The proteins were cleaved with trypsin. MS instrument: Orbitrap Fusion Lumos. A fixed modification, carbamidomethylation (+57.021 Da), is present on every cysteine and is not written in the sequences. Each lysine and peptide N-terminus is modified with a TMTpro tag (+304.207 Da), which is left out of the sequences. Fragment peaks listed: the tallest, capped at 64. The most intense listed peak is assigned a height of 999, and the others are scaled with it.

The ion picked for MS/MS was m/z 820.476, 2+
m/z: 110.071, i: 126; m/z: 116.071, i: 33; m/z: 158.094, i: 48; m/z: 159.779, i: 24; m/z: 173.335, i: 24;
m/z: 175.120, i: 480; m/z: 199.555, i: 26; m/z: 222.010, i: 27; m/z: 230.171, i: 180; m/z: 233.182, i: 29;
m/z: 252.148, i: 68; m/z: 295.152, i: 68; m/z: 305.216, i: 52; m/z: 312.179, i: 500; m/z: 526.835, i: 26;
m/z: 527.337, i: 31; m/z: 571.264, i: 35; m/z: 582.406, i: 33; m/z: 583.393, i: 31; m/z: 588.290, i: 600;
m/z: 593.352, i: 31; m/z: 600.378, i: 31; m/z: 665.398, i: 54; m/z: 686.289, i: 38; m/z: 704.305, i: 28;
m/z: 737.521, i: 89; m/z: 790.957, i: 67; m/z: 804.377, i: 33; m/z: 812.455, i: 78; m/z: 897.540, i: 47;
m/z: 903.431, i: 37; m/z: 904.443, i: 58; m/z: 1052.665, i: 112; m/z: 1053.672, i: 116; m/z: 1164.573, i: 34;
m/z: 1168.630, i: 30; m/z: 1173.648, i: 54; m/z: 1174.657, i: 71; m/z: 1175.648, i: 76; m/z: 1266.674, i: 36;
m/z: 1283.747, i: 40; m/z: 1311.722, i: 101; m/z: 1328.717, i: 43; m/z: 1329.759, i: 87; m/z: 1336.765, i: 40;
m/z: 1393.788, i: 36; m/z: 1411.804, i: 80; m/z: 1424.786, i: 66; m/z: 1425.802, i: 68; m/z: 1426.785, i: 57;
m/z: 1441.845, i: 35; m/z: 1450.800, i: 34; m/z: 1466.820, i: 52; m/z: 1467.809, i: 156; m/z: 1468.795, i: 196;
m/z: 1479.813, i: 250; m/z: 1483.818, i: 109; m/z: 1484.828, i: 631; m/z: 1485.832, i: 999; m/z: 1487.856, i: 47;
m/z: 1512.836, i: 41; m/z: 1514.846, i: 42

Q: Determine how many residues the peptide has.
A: Length: 8 residues.

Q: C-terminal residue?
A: R, that is, arginine.

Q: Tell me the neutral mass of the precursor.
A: Result 1638.937 Da; calc: (m/z − 1.00728) × 2.

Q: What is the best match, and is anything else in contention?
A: KVTDFEHR, 0.99

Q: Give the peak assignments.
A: 110.071 [immonium H]; 158.094 [y(1)-NH3]; 175.120 [y(1)]; 295.152 [y(2)-NH3]; 305.216 [whole tag]; 312.179 [y(2)]; 526.835 [b(4)^2]; 527.337 [b(4)^2 iso1]; 571.264 [y(4)-NH3]; 588.290 [y(4)]; 686.289 [y(5)-NH3]; 737.521 [b(1)]; 903.431 [y(7)]; 1052.665 [b(4)]; 1053.672 [b(4) iso1]

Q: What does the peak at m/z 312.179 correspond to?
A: The ion at m/z 312.179 is y(2), corresponding to the last 2 residues (HR), charge 1+.

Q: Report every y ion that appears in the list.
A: y1, y2, y4 and y7.

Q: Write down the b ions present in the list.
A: b1 and b4.